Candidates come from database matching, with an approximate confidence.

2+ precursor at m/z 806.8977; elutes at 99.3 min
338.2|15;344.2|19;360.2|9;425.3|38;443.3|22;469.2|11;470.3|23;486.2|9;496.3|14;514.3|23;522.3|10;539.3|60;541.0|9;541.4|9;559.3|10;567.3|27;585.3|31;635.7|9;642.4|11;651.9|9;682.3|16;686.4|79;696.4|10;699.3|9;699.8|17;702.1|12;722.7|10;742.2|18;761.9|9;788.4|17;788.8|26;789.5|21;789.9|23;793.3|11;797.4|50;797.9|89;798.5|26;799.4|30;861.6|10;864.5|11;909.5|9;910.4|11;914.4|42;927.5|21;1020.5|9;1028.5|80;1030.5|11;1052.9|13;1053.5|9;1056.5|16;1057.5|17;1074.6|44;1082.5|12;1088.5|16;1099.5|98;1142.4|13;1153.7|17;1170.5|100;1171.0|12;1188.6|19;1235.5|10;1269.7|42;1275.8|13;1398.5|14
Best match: TLEVAANDLFNSYR
Est. probability: 99%
PTMs: none
Elemental formula: C71H109N19O24
Explained intensity: 66%
From protein: F-actin-capping protein subunit beta (AB1Y20_017676, A0AB34JP52)
Organism: Prymnesium parvum
Observed mass: 1611.781 Da
Stretches of unproven order: T1-L2, Y13-R14
Annotation: 338.2: y2 | 425.3: y3 | 539.3: y4 | 686.4: y5 | 799.4: y6 | 914.4: y7 | 1028.5: y8 | 1099.5: y9 | 1170.5: y10 | 1269.7: y11 | 699.8: y12 2+ | 344.2: b3 | 443.3: b4 | 514.3: b5 | 585.3: b6 | 699.3: b7 | 927.5: b9 | 1074.6: b10 | 1188.6: b11 | 1082.5: y9-NH3 | 496.3: b5-H2O | 567.3: b6-H2O | 682.3: b7-NH3 | 909.5: b9-H2O | 910.4: b9-NH3 | 1056.5: b10-H2O | 1057.5: b10-NH3 | 797.9: precursor-H2O 2+

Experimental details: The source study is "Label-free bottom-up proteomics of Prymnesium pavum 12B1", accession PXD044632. Organism(s): Prymnesium parvum. Sample details: strain: 12B1; material: lyophilized cell pellet; extract: tryptic peptides (urea/SDS lysate). Protease for the digest: trypsin. Acquisition: CID on Orbitrap Fusion. Fragment masses are of low resolution, good to about 0.5 m/z.